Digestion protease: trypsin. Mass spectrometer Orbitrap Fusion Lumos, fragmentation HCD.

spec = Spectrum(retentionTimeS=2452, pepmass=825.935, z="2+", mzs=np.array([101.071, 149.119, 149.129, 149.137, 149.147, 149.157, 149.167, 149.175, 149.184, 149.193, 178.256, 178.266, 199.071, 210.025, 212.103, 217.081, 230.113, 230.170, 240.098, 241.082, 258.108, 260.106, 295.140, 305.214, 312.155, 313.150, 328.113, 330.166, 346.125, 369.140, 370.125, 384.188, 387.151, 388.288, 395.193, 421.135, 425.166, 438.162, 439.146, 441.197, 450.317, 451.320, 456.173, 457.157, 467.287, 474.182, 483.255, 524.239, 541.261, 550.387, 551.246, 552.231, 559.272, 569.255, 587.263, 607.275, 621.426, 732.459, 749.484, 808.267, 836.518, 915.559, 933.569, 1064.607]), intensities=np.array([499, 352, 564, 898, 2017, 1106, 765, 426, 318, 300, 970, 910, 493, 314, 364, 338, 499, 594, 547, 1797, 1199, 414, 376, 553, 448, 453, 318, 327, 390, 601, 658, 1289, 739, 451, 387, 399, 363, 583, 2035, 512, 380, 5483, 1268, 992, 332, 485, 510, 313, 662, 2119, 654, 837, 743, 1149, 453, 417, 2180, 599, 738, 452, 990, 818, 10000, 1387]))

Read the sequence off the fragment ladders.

The 2+ precursor at m/z 825.935 corresponds to a neutral mass of 1649.855 Da.

Reading the y ions from the C-terminus, with water plus a proton (19.018) as the start:
y1 451.320: +432.302 = K(+304.21)
y2 550.387: +99.067 = V
y3 621.426: +71.039 = A
y4 749.484: +128.058 = Q
y5 836.518: +87.034 = S
y6 933.569: +97.051 = P
y7 1064.607: +131.038 = M
MH+ minus the last y ion: 586.26 = an unread stretch

b ladder, starting at 1.007 for a proton, read from the N-terminus:
b2 258.108: +257.101 = a mass that would fit A + W, or C(+57.02) + P, or E + Q
b3 387.151: +129.043 = E
b4 474.182: +87.031 = S
b5 587.263: +113.081 = L/I

What the steps support is [gap 257.101]ESLMPSQAVK(tmtpro); they leave the rest open. Any L could be I.

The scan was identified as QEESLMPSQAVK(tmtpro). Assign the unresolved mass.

257.101 = QE (calculated 257.101)
Calculated mass 1649.862 Da; observed 1649.855 Da.

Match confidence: confident, 99%
Peak labels: 933.569 (y6); 451.320 (y1); 621.426 (y3); 550.387 (y2); 241.082 (b2-NH3); 1064.607 (y7); 384.188 (internal PSQA); 456.173 (b4-H2O); 258.108 (b2); 569.255 (b5-H2O); 457.157 (b4-NH3); 836.518 (y5); 915.559 (y6-H2O); 559.272 (a5); 387.151 (b3); 749.484 (y4); 370.125 (b3-NH3); 369.140 (b3-H2O); 732.459 (y4-NH3); 305.214 (cleaved tag); 240.098 (b2-H2O); 483.255 (internal PSQAV); 230.113 (a2); 101.071 (a1); 199.071 (internal ES-H2O); 474.182 (b4); 587.263 (b5); 313.150 (internal PSQ); 312.155 (internal ESL-H2O); 346.125 (internal EES); 295.140 (internal PSQ-H2O); 217.081 (internal ES); 467.287 (y6²⁺); 330.166 (internal ESL); 328.113 (internal EES-H2O)